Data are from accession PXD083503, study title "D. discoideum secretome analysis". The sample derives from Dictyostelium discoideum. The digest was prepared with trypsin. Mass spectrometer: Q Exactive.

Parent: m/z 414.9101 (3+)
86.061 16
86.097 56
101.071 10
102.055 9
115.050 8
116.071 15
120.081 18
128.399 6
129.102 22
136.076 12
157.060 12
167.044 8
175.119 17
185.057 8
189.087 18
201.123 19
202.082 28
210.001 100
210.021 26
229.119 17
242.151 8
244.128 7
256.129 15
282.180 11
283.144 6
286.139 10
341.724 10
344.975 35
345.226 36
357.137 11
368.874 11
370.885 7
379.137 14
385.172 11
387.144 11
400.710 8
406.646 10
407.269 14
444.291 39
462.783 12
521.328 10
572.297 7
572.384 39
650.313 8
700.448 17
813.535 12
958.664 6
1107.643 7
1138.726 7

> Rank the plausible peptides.
SNVELQKVGLR, 0.99

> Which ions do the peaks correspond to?
86.097: immonium L/I, 444.291: y4, 572.384: y5, 345.226: y3, 202.082: b2, 700.448: y6, 175.119: y1, 407.269: y7(2+), 813.535: y7, 462.783: y8-H2O(2+), 521.328: y9(2+), 101.071: immonium Q, 102.055: immonium E, 185.057: b2-NH3, 283.144: b3-H2O

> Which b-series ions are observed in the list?
b2.